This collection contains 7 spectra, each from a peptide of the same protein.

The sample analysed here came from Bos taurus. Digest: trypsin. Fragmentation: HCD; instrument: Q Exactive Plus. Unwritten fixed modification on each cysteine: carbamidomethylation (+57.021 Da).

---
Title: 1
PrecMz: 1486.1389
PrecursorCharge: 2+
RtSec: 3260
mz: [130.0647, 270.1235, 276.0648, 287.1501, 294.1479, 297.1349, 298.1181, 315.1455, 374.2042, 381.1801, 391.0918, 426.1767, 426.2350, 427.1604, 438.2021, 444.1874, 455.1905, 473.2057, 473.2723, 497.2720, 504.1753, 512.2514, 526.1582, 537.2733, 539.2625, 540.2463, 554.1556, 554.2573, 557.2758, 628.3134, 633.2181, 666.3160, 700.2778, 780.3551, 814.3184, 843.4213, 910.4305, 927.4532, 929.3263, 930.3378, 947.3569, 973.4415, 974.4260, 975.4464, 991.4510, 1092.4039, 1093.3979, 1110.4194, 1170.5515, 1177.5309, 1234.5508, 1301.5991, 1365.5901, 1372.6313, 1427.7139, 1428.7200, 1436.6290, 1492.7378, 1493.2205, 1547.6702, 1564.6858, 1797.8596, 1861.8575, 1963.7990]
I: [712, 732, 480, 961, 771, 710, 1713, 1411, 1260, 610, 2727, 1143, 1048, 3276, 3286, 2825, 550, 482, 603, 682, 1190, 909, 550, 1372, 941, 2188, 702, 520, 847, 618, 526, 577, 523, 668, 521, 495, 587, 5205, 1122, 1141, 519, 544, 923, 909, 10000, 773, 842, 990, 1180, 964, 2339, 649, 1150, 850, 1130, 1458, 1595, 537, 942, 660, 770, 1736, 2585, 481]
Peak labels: 294.1479 [y2]; 381.1801 [y3]; 438.2021 [y4]; 537.2733 [y5]; 666.3160 [y6]; 780.3551 [y7]; 991.4510 [y9]; 1177.5309 [y10]; 1234.5508 [y11]; 1365.5901 [y12]; 1436.6290 [y13]; 1564.6858 [y14]; 1861.8575 [y17]; 315.1455 [b2]; 444.1874 [b3]; 557.2758 [b4]; 947.3569 [b7]; 1110.4194 [b8]; 374.2042 [y4-CH4SO]; 473.2723 [y5-CH4SO]; 927.4532 [y9-CH4SO]; 973.4415 [y9-H2O]; 974.4260 [y9-NH3]; 1170.5515 [y11-CH4SO]; 1301.5991 [y12-CH4SO]; 1372.6313 [y13-CH4SO]; 1547.6702 [y14-NH3]; 1797.8596 [y17-CH4SO]; 297.1349 [b2-H2O]; 298.1181 [b2-NH3]; 426.1767 [b3-H2O]; 427.1604 [b3-NH3]; 539.2625 [b4-H2O]; 540.2463 [b4-NH3]; 700.2778 [b5-NH3]; 814.3184 [b6-H2O]; 930.3378 [b7-NH3]; 1092.4039 [b8-H2O]; 1093.3979 [b8-NH3]; 1963.7990 [b16-NH3]; 287.1501 [a2]; 276.0648 [internal CD]; 391.0918 [internal CDD]; 426.2350 [internal PSLQ]; 455.1905 [internal PNNE]; 497.2720 [internal PSLQA]; 504.1753 [internal ICDD]; 554.1556 [internal CDDY]; 554.2573 [internal PNNEV]; 628.3134 [internal PSLQAM]
Putative peptide: QWEICDDYPSLQAMGWPNNEVGSM[Oxidation]K
Confidence: firm, 99%

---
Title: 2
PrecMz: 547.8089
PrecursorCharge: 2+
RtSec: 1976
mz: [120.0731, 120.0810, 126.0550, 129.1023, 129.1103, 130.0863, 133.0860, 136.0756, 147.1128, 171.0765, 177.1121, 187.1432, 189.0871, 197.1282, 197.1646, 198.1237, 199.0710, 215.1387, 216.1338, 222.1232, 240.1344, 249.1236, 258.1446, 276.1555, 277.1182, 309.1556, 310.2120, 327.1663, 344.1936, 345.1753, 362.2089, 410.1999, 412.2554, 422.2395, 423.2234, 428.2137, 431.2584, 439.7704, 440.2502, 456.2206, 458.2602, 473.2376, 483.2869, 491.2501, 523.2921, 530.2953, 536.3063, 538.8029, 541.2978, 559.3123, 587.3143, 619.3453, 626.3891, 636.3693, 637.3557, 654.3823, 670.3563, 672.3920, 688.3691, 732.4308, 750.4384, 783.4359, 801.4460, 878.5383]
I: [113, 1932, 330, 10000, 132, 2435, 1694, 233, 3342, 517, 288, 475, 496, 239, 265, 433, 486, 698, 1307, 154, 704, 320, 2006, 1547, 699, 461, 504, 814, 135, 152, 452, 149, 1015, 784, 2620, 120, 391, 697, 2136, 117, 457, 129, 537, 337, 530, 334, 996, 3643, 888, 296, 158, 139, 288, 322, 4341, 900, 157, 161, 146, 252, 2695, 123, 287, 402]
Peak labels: 147.1128 [y1]; 276.1555 [y2]; 423.2234 [y3]; 536.3063 [y4]; 637.3557 [y5]; 750.4384 [y6]; 878.5383 [y7]; 439.7704 [y7++]; 483.2869 [y8++]; 345.1753 [b3]; 458.2602 [b4]; 559.3123 [b5]; 672.3920 [b6]; 129.1023 [y1-H2O]; 130.0863 [y1-NH3]; 258.1446 [y2-H2O]; 619.3453 [y5-H2O]; 732.4308 [y6-H2O]; 431.2584 [y7-NH3++]; 199.0710 [b2-H2O]; 327.1663 [b3-H2O]; 440.2502 [b4-H2O]; 541.2978 [b5-H2O]; 654.3823 [b6-H2O]; 801.4460 [b7-H2O]; 189.0871 [a2]; 538.8029 [prec-H2O++]; 187.1432 [internal IT-CO]; 197.1282 [internal IT-H2O]; 198.1237 [internal SK-H2O]; 215.1387 [internal IT]; 216.1338 [internal SK]; 249.1236 [internal FE-CO]; 277.1182 [internal FE]; 344.1936 [internal TIF-H2O]; 362.2089 [internal TIF]; 491.2501 [internal TIFE]; 120.0810 [immonium F]
Putative peptide: ESKITIFEK
Confidence: firm, 99%

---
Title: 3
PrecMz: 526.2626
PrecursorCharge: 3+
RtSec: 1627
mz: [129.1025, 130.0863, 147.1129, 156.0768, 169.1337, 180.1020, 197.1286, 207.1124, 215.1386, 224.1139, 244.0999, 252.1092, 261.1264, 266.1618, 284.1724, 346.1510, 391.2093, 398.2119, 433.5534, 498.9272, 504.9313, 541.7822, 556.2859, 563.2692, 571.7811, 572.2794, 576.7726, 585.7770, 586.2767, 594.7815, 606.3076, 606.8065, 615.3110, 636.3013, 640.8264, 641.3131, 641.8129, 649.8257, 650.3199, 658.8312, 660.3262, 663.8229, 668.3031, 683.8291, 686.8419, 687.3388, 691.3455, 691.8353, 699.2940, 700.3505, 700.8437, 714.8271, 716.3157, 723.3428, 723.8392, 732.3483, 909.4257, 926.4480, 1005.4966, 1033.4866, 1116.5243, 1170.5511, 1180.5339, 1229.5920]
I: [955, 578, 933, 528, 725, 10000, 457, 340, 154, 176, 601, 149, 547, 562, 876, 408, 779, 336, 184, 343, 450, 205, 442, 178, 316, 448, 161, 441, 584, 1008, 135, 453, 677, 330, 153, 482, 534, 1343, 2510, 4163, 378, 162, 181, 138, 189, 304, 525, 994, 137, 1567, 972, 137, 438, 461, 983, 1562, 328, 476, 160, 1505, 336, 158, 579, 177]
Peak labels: 147.1129 [y1]; 284.1724 [y2]; 398.2119 [y3]; 556.2859 [y5]; 716.3157 [y6]; 926.4480 [y8]; 541.7822 [y9++]; 615.3110 [y10++]; 658.8312 [y11++]; 732.3483 [y12++]; 261.1264 [b2]; 129.1025 [y1-H2O]; 130.0863 [y1-NH3]; 266.1618 [y2-H2O]; 699.2940 [y6-NH3]; 909.4257 [y8-NH3]; 606.3076 [y10-H2O++]; 606.8065 [y10-NH3++]; 649.8257 [y11-H2O++]; 650.3199 [y11-NH3++]; 700.3505 [y12-CH4SO++]; 723.3428 [y12-H2O++]; 723.8392 [y12-NH3++]; 197.1286 [b2-CH4SO]; 504.9313 [prec-CH4SO+++]; 391.2093 [internal SFR]
Putative peptide: LM[Oxidation]SFRPICSANHK
Confidence: firm, 99%

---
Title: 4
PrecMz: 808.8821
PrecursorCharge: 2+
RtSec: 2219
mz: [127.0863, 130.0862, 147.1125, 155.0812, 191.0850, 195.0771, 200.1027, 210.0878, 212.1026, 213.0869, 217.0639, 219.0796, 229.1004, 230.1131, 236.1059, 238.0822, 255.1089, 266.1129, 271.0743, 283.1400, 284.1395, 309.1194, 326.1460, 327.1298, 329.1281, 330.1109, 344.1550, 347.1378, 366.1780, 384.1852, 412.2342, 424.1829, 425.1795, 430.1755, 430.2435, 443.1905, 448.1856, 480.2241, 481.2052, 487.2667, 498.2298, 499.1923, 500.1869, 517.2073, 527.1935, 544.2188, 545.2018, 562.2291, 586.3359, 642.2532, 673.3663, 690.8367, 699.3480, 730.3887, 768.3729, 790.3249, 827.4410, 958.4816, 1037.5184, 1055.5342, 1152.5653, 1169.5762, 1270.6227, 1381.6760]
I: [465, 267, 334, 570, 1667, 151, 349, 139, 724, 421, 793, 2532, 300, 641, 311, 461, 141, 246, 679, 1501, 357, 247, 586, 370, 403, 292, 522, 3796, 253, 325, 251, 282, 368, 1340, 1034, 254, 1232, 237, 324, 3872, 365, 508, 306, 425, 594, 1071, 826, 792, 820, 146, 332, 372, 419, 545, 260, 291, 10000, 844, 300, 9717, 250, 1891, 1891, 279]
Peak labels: 147.1125 [y1]; 430.2435 [y3]; 487.2667 [y4]; 586.3359 [y5]; 673.3663 [y6]; 730.3887 [y7]; 827.4410 [y8]; 958.4816 [y9]; 1055.5342 [y10]; 1169.5762 [y11]; 1270.6227 [y12]; 219.0796 [b2]; 347.1378 [b3]; 448.1856 [b4]; 562.2291 [b5]; 790.3249 [b7]; 130.0862 [y1-NH3]; 412.2342 [y3-H2O]; 1037.5184 [y10-H2O]; 690.8367 [y13-H2O++]; 155.0812 [b2-CH4SO]; 283.1400 [b3-CH4SO]; 329.1281 [b3-H2O]; 330.1109 [b3-NH3]; 384.1852 [b4-CH4SO]; 430.1755 [b4-H2O]; 498.2298 [b5-CH4SO]; 544.2188 [b5-H2O]; 545.2018 [b5-NH3]; 642.2532 [b6-NH3]; 191.0850 [a2]; 200.1027 [internal AQ]; 212.1026 [internal NP]; 229.1004 [internal PM]; 230.1131 [internal QT]; 284.1395 [internal PW]; 326.1460 [internal QTN-H2O]; 344.1550 [internal QTN]
Putative peptide: M[Oxidation]AQTNPMPGSVGPWK
Confidence: firm, 99%

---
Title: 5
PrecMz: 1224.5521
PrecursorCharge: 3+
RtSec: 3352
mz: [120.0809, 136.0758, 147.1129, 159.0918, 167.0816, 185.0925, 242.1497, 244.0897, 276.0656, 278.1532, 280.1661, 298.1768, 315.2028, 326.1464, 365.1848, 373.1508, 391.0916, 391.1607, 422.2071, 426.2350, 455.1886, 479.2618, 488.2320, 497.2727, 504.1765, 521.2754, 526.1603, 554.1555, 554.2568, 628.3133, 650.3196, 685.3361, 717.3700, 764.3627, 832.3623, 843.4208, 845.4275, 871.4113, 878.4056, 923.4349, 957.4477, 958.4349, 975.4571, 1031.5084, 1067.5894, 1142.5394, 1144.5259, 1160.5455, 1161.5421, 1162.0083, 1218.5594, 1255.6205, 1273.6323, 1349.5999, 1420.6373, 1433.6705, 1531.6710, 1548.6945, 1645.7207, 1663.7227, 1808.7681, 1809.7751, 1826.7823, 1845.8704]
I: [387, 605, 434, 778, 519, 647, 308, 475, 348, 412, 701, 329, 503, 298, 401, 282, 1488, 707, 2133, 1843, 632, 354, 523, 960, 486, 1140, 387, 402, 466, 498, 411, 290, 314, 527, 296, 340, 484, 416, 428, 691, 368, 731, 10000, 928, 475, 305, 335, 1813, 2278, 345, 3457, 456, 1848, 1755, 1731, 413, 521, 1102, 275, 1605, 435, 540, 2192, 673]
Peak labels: 147.1129 [y1]; 278.1532 [y2]; 365.1848 [y3]; 422.2071 [y4]; 521.2754 [y5]; 650.3196 [y6]; 764.3627 [y7]; 878.4056 [y8]; 975.4571 [y9]; 488.2320 [y9++]; 1161.5421 [y10]; 1218.5594 [y11]; 1349.5999 [y12]; 1420.6373 [y13]; 1845.8704 [y17]; 923.4349 [y17++]; 244.0897 [b2]; 391.1607 [b3]; 717.3700 [b6]; 845.4275 [b7]; 1031.5084 [b8]; 1160.5455 [b9]; 1273.6323 [b10]; 1433.6705 [b11]; 1548.6945 [b12]; 1663.7227 [b13]; 832.3623 [b13++]; 1826.7823 [b14]; 957.4477 [y9-H2O]; 958.4349 [y9-NH3]; 373.1508 [b3-H2O]; 1142.5394 [b9-H2O]; 1255.6205 [b10-H2O]; 628.3133 [b10-H2O++]; 1531.6710 [b12-NH3]; 1645.7207 [b13-H2O]; 1808.7681 [b14-H2O]; 167.0816 [internal PS-H2O]; 185.0925 [internal PS]; 242.1497 [internal LQ]; 276.0656 [internal CD]; 280.1661 [internal PSL-H2O]; 298.1768 [internal PSL]; 326.1464 [internal PNN]; 391.0916 [internal CDD]; 426.2350 [internal PSLQ]; 455.1886 [internal PNNE]; 497.2727 [internal PSLQA]; 504.1765 [internal ICDD]; 554.1555 [internal CDDY]; 554.2568 [internal PNNEV]; 120.0809 [immonium F]; 136.0758 [immonium Y]; 159.0918 [immonium W]; 1809.7751 [b14-H2O M+1]
Putative peptide: ENFIGRQWEICDDYPSLQAMGWPNNEVGSMK
Confidence: firm, 99%

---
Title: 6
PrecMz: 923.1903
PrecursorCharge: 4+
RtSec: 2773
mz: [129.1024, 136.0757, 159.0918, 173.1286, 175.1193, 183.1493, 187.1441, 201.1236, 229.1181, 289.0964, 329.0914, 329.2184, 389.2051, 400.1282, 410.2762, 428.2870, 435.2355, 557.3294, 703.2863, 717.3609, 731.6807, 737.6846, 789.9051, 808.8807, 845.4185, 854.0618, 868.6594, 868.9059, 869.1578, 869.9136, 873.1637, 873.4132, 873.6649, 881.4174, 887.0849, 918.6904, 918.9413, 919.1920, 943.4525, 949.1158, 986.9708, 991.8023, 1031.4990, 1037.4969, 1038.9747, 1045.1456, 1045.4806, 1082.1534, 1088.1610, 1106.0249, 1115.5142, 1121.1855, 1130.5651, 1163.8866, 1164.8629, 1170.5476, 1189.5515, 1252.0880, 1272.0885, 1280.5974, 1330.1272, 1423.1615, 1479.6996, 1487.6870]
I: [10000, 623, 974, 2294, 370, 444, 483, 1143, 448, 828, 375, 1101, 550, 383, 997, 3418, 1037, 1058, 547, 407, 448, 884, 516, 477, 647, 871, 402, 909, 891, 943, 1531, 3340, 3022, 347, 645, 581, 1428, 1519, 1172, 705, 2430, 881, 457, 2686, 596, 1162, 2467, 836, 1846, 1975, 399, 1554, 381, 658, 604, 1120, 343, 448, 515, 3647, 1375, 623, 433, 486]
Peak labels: 175.1193 [y1]; 435.2355 [y3]; 389.2051 [y6++]; 789.9051 [y13++]; 869.9136 [y14++]; 943.4525 [y15++]; 986.9708 [y16++]; 1037.4969 [y17++]; 1106.0249 [y18++]; 737.6846 [y18+++]; 1170.5476 [y19++]; 1252.0880 [y20++]; 1280.5974 [y21++]; 854.0618 [y21+++]; 1330.1272 [y22++]; 887.0849 [y22+++]; 1423.1615 [y23++]; 949.1158 [y23+++]; 991.8023 [y25+++]; 1045.1456 [y26+++]; 1088.1610 [y27+++]; 1121.1855 [y28+++]; 1163.8866 [y29+++]; 873.1637 [y29++++]; 201.1236 [b2]; 329.2184 [b3]; 428.2870 [b4]; 557.3294 [b5]; 717.3609 [b6]; 845.4185 [b8]; 1031.4990 [b9]; 1130.5651 [b10]; 1479.6996 [b13]; 808.8807 [b14++]; 410.2762 [b4-H2O]; 173.1286 [a2]; 918.6904 [prec-H2O++++]; 229.1181 [internal VE]; 289.0964 [internal CGA]; 136.0757 [immonium Y]; 159.0918 [immonium W]; 873.4132 [y29++++ M+1]; 873.6649 [y29++++ M+2]; 918.9413 [prec-H2O++++ M+1]; 919.1920 [prec-H2O++++ M+2]; 1045.4806 [y26+++ M+1]
Putative peptide: SLKVECGAWVGYEHTSFCGQQFVLERGEYPR
Confidence: firm, 99%

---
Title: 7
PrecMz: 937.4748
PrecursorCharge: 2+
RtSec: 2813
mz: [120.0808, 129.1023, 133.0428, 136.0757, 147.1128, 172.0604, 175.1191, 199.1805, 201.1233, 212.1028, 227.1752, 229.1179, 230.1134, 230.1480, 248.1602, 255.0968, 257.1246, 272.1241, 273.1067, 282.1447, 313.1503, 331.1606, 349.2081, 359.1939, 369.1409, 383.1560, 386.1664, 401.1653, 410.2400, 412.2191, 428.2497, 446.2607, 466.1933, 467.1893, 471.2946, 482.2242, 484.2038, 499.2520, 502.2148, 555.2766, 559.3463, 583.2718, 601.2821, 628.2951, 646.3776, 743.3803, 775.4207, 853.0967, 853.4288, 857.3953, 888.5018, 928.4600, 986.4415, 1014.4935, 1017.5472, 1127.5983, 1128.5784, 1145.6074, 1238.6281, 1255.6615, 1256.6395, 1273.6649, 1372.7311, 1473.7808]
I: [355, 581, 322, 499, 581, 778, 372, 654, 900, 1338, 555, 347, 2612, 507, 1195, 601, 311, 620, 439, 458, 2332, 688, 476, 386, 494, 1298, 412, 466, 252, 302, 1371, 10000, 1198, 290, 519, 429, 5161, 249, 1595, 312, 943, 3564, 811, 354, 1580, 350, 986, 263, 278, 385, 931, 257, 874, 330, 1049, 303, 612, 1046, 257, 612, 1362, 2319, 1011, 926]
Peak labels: 147.1128 [y1]; 248.1602 [y2]; 349.2081 [y3]; 446.2607 [y4]; 559.3463 [y5]; 646.3776 [y6]; 775.4207 [y7]; 888.5018 [y8]; 1017.5472 [y9]; 1145.6074 [y10]; 1273.6649 [y11]; 1372.7311 [y12]; 1473.7808 [y13]; 172.0604 [b1]; 273.1067 [b2]; 401.1653 [b3]; 502.2148 [b4]; 601.2821 [b5]; 857.3953 [b7]; 986.4415 [b8]; 129.1023 [y1-H2O]; 230.1480 [y2-H2O]; 428.2497 [y4-H2O]; 1127.5983 [y10-H2O]; 1128.5784 [y10-NH3]; 1255.6615 [y11-H2O]; 1256.6395 [y11-NH3]; 255.0968 [b2-H2O]; 383.1560 [b3-H2O]; 484.2038 [b4-H2O]; 583.2718 [b5-H2O]; 928.4600 [prec-H2O++]; 201.1233 [internal TV]; 212.1028 [internal TQ-H2O]; 230.1134 [internal TQ]; 257.1246 [internal QQ]; 313.1503 [internal TQT-H2O]; 331.1606 [internal TQT]; 386.1664 [internal QQE]; 499.2520 [internal QQEL]
Putative peptide: [Acetyl]-ETQTVQQELESLPTTK
Confidence: firm, 99%

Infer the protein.
Beta-crystallin A3 (CRYBA1, P11843).

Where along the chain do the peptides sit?
ETQTVQQELESLPTTK (2-17), MAQTNPMPGSVGPWK (18-32), SLKVECGAWVGYEHTSFCGQQFVLERGEYPR (65-95), LMSFRPICSANHK (110-122), ESKITIFEK (123-131), ENFIGRQWEICDDYPSLQAMGWPNNEVGSMK (132-162), QWEICDDYPSLQAMGWPNNEVGSMK (138-162).

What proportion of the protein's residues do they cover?
covered=115; length=215 residues; coverage=53%